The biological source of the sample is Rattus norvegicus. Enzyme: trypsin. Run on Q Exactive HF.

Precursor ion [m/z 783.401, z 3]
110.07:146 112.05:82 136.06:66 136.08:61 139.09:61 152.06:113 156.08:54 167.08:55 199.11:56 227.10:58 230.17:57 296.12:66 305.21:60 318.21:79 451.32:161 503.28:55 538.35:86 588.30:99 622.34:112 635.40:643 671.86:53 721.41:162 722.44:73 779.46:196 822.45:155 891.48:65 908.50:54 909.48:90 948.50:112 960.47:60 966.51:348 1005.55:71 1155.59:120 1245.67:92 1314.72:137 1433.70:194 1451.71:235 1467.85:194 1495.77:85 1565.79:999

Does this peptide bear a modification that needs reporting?
Yes, the following: a TMTpro tag on the N-terminus, phosphorylation on S10 and a TMTpro tag on K17.

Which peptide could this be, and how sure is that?
(+304.21)-TESVTSGPLS(+79.97)PEGSPSK(+304.21)
P(correct): 99%
Not ruled out: nothing close

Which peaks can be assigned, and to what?
199.11 internal PE-CO; 227.10 internal PE; 305.21 cleaved tag; 318.21 y3++; 451.32 y1+; 503.28 y7++; 538.35 y2+; 622.34 b3+; 635.40 y3+; 721.41 b4+; 722.44 y4+; 779.46 y5+; 822.45 b5+; 891.48 b6-H2O+; 908.50 y6+; 909.48 b6+; 948.50 b7-H2O+; 966.51 b7+; 1005.55 y7+; 1245.67 b10-H3PO4+

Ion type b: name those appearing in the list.
b3, b4, b5, b6 and b7.

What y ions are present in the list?
y1, y2, y3, y4, y5, y6 and y7.

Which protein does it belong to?
Beta-adducin (Add2, Q05764), residues 683 to 699.

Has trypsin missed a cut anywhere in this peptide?
Zero.